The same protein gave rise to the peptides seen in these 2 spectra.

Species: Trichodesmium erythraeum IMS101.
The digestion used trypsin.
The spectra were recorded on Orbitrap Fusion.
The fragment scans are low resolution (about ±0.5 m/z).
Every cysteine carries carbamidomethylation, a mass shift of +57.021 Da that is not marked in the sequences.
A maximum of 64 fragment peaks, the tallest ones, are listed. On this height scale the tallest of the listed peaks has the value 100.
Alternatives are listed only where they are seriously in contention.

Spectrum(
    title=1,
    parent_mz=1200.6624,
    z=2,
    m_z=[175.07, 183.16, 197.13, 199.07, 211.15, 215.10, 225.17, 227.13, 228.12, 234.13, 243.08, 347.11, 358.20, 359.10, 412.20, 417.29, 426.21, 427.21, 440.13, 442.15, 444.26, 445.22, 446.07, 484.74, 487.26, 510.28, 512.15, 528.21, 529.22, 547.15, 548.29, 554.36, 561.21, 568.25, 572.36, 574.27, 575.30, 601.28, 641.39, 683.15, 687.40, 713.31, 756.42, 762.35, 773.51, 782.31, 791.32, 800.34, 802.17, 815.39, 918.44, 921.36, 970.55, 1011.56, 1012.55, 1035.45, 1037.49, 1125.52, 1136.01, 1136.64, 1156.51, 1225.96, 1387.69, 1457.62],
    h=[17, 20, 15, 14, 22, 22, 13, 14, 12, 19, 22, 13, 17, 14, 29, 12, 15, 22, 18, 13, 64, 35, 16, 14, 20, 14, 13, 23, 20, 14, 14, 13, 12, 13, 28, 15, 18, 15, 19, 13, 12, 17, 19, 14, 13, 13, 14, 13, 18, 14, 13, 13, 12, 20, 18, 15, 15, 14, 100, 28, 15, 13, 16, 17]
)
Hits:
- EILPLFSTLNFNPDNIKPLSK (0.99)
Fragment assignments: 215.10 [a2], 225.17 [b2-H2O], 234.13 [y2], 243.08 [b2], 347.11 [y3], 426.21 [y4-H2O], 427.21 [y4-NH3], 444.26 [y4], 554.36 [y5-H2O or y10-H2O(2+)], 572.36 [y5], 713.31 [b6], 800.34 [b7], 1011.56 [y9], 1125.52 [y10], 1136.01 [y20(2+)]

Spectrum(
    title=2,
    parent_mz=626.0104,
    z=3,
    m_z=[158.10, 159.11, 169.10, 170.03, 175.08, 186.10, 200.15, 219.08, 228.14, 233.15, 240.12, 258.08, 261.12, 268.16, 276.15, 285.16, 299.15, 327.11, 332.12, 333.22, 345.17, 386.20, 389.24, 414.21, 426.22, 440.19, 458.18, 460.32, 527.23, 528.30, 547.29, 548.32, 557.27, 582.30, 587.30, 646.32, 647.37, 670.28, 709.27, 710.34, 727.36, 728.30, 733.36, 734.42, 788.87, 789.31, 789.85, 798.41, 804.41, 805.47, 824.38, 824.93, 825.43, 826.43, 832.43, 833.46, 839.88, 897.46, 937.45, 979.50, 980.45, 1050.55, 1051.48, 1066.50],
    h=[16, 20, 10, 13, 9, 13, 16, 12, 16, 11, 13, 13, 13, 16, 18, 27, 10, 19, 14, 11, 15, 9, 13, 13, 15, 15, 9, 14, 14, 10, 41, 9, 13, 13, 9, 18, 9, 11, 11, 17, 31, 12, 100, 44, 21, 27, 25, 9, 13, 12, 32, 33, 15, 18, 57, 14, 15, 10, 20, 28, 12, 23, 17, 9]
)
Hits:
- NAVQSGLGVAFVSVSAIEK (0.99)
Fragment assignments: 158.10 [a2], 186.10 [b2], 258.08 [y2-H2O], 276.15 [y2], 285.16 [b3], 389.24 [y3], 414.21 [b9(2+)], 460.32 [y4], 547.29 [y5], 548.32 [y5 iso1], 557.27 [b6], 646.32 [y6], 647.37 [y6 iso1], 670.28 [b7], 710.34 [b8-NH3], 727.36 [b8], 728.30 [b8 iso1], 733.36 [y7], 734.42 [y7 iso1], 826.43 [b9], 832.43 [y8], 833.46 [y8 iso1], 897.46 [b10], 979.50 [y9], 980.45 [y9 iso1], 1050.55 [y10], 1051.48 [y10 iso1]

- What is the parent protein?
  Transcriptional regulator, LysR family (Tery_2009, Q113R7).

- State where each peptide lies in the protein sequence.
  NAVQSGLGVAFVSVSAIEK (240-258), EILPLFSTLNFNPDNIKPLSK (299-319).

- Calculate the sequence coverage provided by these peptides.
  The peptides cover 40 of the 334 residues, i.e. 12%.